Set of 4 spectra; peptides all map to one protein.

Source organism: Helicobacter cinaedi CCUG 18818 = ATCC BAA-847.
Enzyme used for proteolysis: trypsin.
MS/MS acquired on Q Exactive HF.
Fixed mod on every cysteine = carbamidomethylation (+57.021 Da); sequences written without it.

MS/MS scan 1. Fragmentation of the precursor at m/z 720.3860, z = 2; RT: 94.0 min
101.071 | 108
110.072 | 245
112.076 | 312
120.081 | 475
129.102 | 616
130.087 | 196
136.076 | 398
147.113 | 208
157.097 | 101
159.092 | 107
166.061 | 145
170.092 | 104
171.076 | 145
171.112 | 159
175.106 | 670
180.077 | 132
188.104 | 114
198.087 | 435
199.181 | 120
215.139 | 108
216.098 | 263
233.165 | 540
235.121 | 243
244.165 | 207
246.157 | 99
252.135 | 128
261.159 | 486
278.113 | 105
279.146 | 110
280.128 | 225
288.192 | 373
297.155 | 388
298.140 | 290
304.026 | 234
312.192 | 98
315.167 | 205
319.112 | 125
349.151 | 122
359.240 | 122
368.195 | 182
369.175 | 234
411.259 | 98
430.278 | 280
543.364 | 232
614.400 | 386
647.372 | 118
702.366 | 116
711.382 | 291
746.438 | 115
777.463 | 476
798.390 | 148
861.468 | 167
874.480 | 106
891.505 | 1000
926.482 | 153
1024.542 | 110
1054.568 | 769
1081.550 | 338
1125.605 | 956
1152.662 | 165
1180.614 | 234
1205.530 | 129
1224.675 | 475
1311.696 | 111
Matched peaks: 246.157 -> y2 +AR; 359.240 -> y3 +L; 430.278 -> y4 +A; 543.364 -> y5 +I; 614.400 -> y6 +A; 777.463 -> y7 +Y; 891.505 -> y8 +N; 1054.568 -> y9 +Y; 1125.605 -> y10 +A; 1224.675 -> y11 +V; 1311.696 -> y12 +S; 216.098 -> b2 +QS; 315.167 -> b3 +V; 874.480 -> y8-NH3; 198.087 -> b2-H2O; 297.155 -> b3-H2O; 298.140 -> b3-NH3; 368.195 -> b4-H2O; 369.175 -> b4-NH3; 101.071 -> a1; 188.104 -> a2; 711.382 -> prec-H2O 2+; 171.112 -> internal VA; 278.113 -> internal YN; 349.151 -> internal AYN; 136.076 -> imm. Y
Possible identities: {"QSVAYNYAIALAR": "99%"}

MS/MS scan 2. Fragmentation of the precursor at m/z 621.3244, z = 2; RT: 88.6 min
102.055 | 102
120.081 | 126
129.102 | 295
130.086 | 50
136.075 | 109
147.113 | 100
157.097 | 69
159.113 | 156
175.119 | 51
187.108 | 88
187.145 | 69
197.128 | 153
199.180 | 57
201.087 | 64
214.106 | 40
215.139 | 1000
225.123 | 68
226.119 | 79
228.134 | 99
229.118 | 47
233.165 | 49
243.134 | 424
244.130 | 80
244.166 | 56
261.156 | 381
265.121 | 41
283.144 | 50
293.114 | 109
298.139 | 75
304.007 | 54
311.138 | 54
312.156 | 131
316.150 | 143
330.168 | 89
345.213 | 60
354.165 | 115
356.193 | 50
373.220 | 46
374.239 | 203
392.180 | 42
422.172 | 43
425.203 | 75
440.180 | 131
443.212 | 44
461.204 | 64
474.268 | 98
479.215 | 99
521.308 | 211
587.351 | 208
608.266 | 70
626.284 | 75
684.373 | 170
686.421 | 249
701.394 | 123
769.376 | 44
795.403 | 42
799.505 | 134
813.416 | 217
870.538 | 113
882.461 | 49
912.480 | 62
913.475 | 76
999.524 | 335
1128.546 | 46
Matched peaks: 147.113 -> y1 +K; 261.156 -> y2 +N; 374.239 -> y3 +I; 521.308 -> y4 +F; 684.373 -> y5 +Y; 813.416 -> y6 +E; 912.480 -> y7 +V; 999.524 -> y8 +S; 1128.546 -> y9 +E; 243.134 -> b2 +LE; 330.168 -> b3 +S; 129.102 -> y1-H2O; 130.086 -> y1-NH3; 244.130 -> y2-NH3; 795.403 -> y6-H2O; 225.123 -> b2-H2O; 312.156 -> b3-H2O; 215.139 -> a2; 159.113 -> internal SV-CO; 187.108 -> internal SV; 228.134 -> internal IN; 229.118 -> internal VE; 265.121 -> internal EY-CO; 283.144 -> internal YF-CO; 293.114 -> internal EY; 298.139 -> internal ESV-H2O; 311.138 -> internal YF; 316.150 -> internal ESV; 392.180 -> internal VEY; 422.172 -> internal EYF-H2O; 440.180 -> internal EYF; 479.215 -> internal SVEY; 102.055 -> imm. E; 120.081 -> imm. F; 136.075 -> imm. Y
Possible identities: {"LESVEYFINK": "99%"}

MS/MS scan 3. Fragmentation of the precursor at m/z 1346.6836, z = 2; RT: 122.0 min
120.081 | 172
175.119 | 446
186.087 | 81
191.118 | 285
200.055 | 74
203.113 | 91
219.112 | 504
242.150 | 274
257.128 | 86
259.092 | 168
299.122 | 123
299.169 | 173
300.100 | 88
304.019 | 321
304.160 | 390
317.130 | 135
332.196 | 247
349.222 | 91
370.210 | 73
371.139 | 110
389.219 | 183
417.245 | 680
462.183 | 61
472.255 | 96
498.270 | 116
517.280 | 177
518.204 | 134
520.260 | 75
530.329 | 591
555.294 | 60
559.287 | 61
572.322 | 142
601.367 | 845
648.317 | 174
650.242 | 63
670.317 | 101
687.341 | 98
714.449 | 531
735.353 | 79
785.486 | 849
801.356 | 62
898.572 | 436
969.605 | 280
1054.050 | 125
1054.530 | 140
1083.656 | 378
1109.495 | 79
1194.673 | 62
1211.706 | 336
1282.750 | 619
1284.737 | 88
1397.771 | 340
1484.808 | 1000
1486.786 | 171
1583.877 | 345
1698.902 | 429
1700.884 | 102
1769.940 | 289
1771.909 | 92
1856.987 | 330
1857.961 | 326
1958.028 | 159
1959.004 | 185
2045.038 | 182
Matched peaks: 175.119 -> y1 +R; 304.160 -> y2 +E; 417.245 -> y3 +I; 530.329 -> y4 +I; 601.367 -> y5 +A; 714.449 -> y6 +L; 785.486 -> y7 +A; 898.572 -> y8 +L; 969.605 -> y9 +A; 1083.656 -> y10 +N; 1211.706 -> y11 +Q; 1282.750 -> y12 +A; 1397.771 -> y13 +D; 1484.808 -> y14 +S; 1583.877 -> y15 +V; 1698.902 -> y16 +D; 1769.940 -> y17 +A; 1856.987 -> y18 +S; 1958.028 -> y19 +T; 2045.038 -> y20 +S; 219.112 -> b2 +AF; 332.196 -> b3 +L; 517.280 -> b5 +QG; 648.317 -> b6 +M; 735.353 -> b7 +S; 1109.495 -> b11; 1194.673 -> y11-NH3; 191.118 -> a2; 186.087 -> internal QG; 242.150 -> internal LQ; 299.169 -> internal LQG; 317.130 -> internal QGM; 370.210 -> internal NALA; 389.219 -> internal FLQ; 120.081 -> imm. F
Possible identities: {"AFLQGMSTSADVSDAQNALALAIIER": "99%"}

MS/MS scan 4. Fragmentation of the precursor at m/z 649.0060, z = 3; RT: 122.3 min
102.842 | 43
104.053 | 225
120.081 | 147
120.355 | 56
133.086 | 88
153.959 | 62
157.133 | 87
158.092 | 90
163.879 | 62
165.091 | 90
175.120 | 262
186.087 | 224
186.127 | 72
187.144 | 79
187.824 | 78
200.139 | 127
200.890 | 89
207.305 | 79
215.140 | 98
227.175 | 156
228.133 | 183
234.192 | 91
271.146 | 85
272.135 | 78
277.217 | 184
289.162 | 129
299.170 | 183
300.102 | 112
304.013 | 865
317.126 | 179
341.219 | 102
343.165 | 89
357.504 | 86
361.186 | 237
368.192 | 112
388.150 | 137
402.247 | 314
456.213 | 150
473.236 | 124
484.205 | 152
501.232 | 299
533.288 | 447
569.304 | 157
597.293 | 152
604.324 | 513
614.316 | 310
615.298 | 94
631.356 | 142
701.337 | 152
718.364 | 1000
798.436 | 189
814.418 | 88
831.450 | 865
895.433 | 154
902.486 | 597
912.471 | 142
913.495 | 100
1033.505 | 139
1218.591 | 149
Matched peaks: 175.120 -> y1 +R; 289.162 -> y2 +N; 402.247 -> y3 +L; 533.288 -> y4 +M; 604.324 -> y5 +A; 718.364 -> y6 +N; 831.450 -> y7 +L; 902.486 -> y8 +A; 1218.591 -> y11 +ANM; 388.150 -> b4; 501.232 -> b5 +L; 614.316 -> b6 +I; 798.436 -> b8 +IA; 912.471 -> b9 +N; 158.092 -> y1-NH3; 272.135 -> y2-NH3; 701.337 -> y6-NH3; 814.418 -> y7-NH3; 484.205 -> b5-NH3; 597.293 -> b6-NH3; 473.236 -> a5; 186.087 -> internal AN; 200.139 -> internal NL-CO; 227.175 -> internal LI; 228.133 -> internal NL; 299.170 -> internal IAN; 317.126 -> internal ANM; 341.219 -> internal NLI; 104.053 -> imm. M
Possible identities: {"ASDNLIIANMALNAMLNR": "99%"}

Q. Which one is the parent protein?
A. Outer membrane efflux protein (HCBAA847_2115, A0AAI8MKR4).

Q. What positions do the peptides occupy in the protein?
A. ASDNLIIANMALNAMLNR (224-241), LESVEYFINK (261-270), AFLQGMSTSADVSDAQNALALAIIER (404-429), QSVAYNYAIALAR (430-442).

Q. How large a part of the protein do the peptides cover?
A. Sequence coverage is 15% (67 of 458 residues).